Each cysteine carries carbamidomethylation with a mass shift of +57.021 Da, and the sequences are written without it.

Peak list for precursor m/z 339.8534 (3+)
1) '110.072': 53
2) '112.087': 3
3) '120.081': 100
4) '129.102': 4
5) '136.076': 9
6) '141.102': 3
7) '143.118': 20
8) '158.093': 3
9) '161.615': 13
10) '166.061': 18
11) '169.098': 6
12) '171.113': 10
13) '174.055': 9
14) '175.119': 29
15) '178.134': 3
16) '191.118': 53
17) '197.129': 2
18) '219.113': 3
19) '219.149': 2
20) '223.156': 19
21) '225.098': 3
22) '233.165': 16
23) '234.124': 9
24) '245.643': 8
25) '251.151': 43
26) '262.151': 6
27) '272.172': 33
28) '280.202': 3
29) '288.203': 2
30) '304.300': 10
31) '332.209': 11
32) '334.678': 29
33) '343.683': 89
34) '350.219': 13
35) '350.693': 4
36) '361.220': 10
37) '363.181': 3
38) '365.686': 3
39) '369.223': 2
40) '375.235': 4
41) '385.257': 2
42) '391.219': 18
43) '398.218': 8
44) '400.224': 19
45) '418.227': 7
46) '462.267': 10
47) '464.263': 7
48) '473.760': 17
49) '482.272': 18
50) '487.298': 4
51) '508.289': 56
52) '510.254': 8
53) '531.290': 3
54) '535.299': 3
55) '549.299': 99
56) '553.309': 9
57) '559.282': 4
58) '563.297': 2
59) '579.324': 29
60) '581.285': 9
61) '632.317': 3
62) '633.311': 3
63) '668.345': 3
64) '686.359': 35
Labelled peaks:
y_1: 175.12
y_2: 288.20
y_3: 375.24
y_4: 462.27
y_5: 549.30
y_6: 686.36
y_6²⁺: 343.68
y_7²⁺: 400.22
y_8²⁺: 473.76
b_2: 219.11
y_1-NH3: 158.09
y_5-H2O: 531.29
y_6-H2O: 668.35
y_6-H2O²⁺: 334.68
y_7-H2O²⁺: 391.22
a_2: 191.12
int IH-CO: 223.16
int HS: 225.10
int IH: 251.15
int FIH: 398.22
H immonium: 110.07
R-NH3 immonium: 112.09
F immonium: 120.08
Call: AFIHSSSLR (almost certain, 99%)
Elemental formula: C45H72N14O13
Monoisotopic mass: 1016.5403 Da
Mass error: -1.9 ppm
Share of listed intensity explained: 62%
Protein match: Zinc finger protein 69 (ZNF69, Q9UC07)
Position in protein: 396-404
Organism: Homo sapiens
Measured neutral mass: 1016.538 Da

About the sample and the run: The sample was prepared from Homo sapiens. Sample details: strain: U2OS; material: cells; method: Q Exactive HF; fraction: F5. Digestion: trypsin. Fragmentation type: HCD.